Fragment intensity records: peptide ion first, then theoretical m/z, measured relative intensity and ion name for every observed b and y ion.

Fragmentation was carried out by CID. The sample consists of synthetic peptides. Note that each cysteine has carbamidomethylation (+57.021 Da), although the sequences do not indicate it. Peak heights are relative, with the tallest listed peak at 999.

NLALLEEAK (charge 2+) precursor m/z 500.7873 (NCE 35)
147.113 (10) <y1>
218.150 (21) <y2>
228.134 (308) <b2>
295.163 (3) <y5^2+>
299.171 (246) <b3>
347.193 (51) <y3>
351.705 (7) <y6^2+>
387.224 (27) <y7^2+>
412.255 (186) <b4>
443.766 (53) <y8^2+>
476.235 (148) <y4>
525.340 (92) <b5>
589.319 (345) <y5>
654.382 (30) <b6>
702.403 (472) <y6>
773.440 (999) <y7>
783.425 (20) <b7>
854.462 (45) <b8>
886.524 (11) <y8>

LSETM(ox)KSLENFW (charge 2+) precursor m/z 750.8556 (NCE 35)
201.123 (1) <b2>
330.166 (28) <b3>
352.166 (196) <y2>
397.192 (12) <b7^2+>
431.214 (45) <b4>
453.734 (9) <b8^2+>
462.235 (13) <y7^2+>
466.208 (98) <y3>
518.255 (28) <b9^2+>
575.276 (181) <b10^2+>
578.249 (165) <b5>
586.276 (71) <y9^2+>
595.251 (97) <y4>
648.811 (999) <b11^2+>
650.798 (131) <y10^2+>
694.314 (172) <y11^2+>
706.344 (194) <b6>
708.335 (104) <y5>
793.376 (80) <b7>
795.367 (62) <y6>
906.460 (193) <b8>
923.462 (108) <y7>
1035.503 (396) <b9>
1070.498 (74) <y8>
1149.546 (279) <b10>
1171.545 (85) <y9>
1296.614 (164) <b11>
1300.588 (32) <y10>
1387.620 (2) <y11>

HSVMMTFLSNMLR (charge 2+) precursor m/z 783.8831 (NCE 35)
225.098 (79) <b2>
288.203 (89) <y2>
324.167 (154) <b3>
344.151 (7) <b6^2+>
367.205 (6) <y6^2+>
419.243 (62) <y3>
455.207 (164) <b4>
474.228 (6) <b8^2+>
491.263 (10) <y8^2+>
533.286 (194) <y4>
586.248 (227) <b5>
620.318 (541) <y5>
622.303 (25) <y10^2+>
687.295 (149) <b6>
696.827 (12) <b12^2+>
733.403 (439) <y6>
834.364 (159) <b7>
880.471 (522) <y7>
947.448 (273) <b8>
981.519 (879) <y8>
1034.480 (131) <b9>
1112.559 (757) <y9>
1148.523 (51) <b10>
1243.600 (960) <y10>
1279.563 (61) <b11>
1342.668 (999) <y11>
1392.647 (116) <b12>
1429.700 (476) <y12>

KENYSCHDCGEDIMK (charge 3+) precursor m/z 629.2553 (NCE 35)
196.122 (10) <y3^2+>
258.145 (54) <b2>
268.129 (19) <b4^2+>
278.153 (92) <y2>
318.157 (2) <y5^2+>
372.188 (30) <b3>
391.237 (226) <y3>
460.190 (59) <b7^2+>
484.197 (44) <y8^2+>
506.264 (70) <y4>
517.703 (113) <b8^2+>
535.251 (34) <b4>
552.726 (169) <y9^2+>
597.719 (224) <b9^2+>
632.741 (4) <y10^2+>
635.307 (8) <y5>
676.257 (136) <y11^2+>
690.751 (96) <b11^2+>
692.328 (183) <y6>
748.264 (759) <b12^2+>
757.789 (123) <y12^2+>
782.314 (102) <b6>
804.806 (431) <b13^2+>
814.811 (514) <y13^2+>
852.359 (186) <y7>
870.327 (577) <b14^2+>
879.332 (999) <y14^2+>
919.373 (29) <b7>
967.386 (222) <y8>
1034.400 (31) <b8>
1104.445 (30) <y9>
1194.430 (1) <b9>
1264.475 (6) <y10>

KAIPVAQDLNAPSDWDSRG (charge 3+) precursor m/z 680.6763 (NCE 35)
200.139 (5) <b2>
232.140 (6) <y2>
255.176 (2) <b5^2+>
290.694 (5) <b6^2+>
313.223 (144) <b3>
319.172 (87) <y3>
354.724 (6) <b7^2+>
368.156 (5) <y6^2+>
410.276 (8) <b4>
412.237 (25) <b8^2+>
434.199 (92) <y4>
460.199 (799) <y8^2+>
468.779 (45) <b9^2+>
495.717 (188) <y9^2+>
509.345 (81) <b5>
525.801 (154) <b10^2+>
552.739 (202) <y10^2+>
561.319 (816) <b11^2+>
580.382 (63) <b6>
609.846 (89) <b12^2+>
620.279 (120) <y5>
653.362 (95) <b13^2+>
666.794 (37) <y12^2+>
708.440 (40) <b7>
710.875 (51) <b14^2+>
730.824 (33) <y13^2+>
735.306 (103) <y6>
766.342 (80) <y14^2+>
803.915 (122) <b15^2+>
815.876 (12) <y15^2+>
822.338 (114) <y7>
823.467 (130) <b8>
861.428 (95) <b16^2+>
864.403 (583) <y16^2+>
904.944 (37) <b17^2+>
919.390 (999) <y8>
936.551 (98) <b9>
956.463 (26) <y18^2+>
982.995 (5) <b18^2+>
990.428 (102) <y9>
1050.594 (106) <b10>
1104.470 (114) <y10>
1121.631 (404) <b11>
1217.555 (5) <y11>
1218.684 (2) <b12>
1305.716 (2) <b13>
1332.582 (12) <y12>
1420.743 (1) <b14>
1606.822 (1) <b15>

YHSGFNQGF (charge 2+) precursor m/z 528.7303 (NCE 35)
166.086 (592) <y1>
223.095 (568) <b4^2+>
223.108 (568) <y2>
301.130 (226) <b2>
351.166 (136) <y3>
388.162 (92) <b3>
417.680 (82) <b7^2+>
446.191 (810) <b8^2+>
465.209 (338) <y4>
592.251 (509) <b5>
612.278 (27) <y5>
669.299 (34) <y6>
706.294 (327) <b6>
756.331 (148) <y7>
834.353 (999) <b7>
891.374 (686) <b8>
893.390 (18) <y8>